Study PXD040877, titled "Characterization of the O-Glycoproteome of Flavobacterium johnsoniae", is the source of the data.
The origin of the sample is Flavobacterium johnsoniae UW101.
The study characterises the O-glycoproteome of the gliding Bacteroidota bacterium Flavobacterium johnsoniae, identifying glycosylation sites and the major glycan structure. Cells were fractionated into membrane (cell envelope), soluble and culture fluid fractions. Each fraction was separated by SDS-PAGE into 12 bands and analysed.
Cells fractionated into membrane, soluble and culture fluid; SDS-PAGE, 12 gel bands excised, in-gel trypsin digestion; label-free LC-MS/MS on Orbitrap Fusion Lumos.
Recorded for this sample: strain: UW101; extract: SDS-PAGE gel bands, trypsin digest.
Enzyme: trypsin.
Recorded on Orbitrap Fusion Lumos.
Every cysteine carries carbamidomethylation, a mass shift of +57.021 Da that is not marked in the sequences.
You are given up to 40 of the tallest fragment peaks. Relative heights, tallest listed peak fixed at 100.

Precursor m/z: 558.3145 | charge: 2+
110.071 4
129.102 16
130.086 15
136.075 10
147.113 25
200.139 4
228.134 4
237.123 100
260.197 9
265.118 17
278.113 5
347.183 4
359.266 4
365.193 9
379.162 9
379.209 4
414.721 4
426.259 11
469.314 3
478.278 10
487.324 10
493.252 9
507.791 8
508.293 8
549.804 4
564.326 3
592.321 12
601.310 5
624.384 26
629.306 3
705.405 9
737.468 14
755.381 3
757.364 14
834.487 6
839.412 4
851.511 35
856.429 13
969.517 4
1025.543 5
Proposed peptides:
1. TYNLHQVIK, very high, 99%
Molecular formula: C51H82N14O14
Matched intensity: 91%
Bond coverage: 8 of 8
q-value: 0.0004
Protein's organism: Flavobacterium johnsoniae
Observed mass: 1114.614 Da
Order taken from the database: none
What each peak is:
  110.071 imm(H)
  129.102 y1-H2O
  130.086 y1-NH3
  136.075 imm(Y)
  147.113 y1
  200.139 internal NL-CO
  228.134 internal NL
  237.123 a2
  260.197 y2
  265.118 b2
  278.113 internal YN
  359.266 y3
  365.193 internal NLH
  379.162 b3
  379.209 internal LHQ
  426.259 y7 2+
  469.314 y4-H2O
  478.278 internal LHQV
  487.324 y4
  493.252 internal NLHQ
  507.791 y8 2+
  508.293 y8 2+ 13C
  549.804 p-NH3 2+
  601.310 a5
  624.384 y5
  629.306 b5
  737.468 y6
  757.364 b6
  834.487 y7-NH3
  839.412 b7-NH3
  851.511 y7
  856.429 b7
  969.517 b8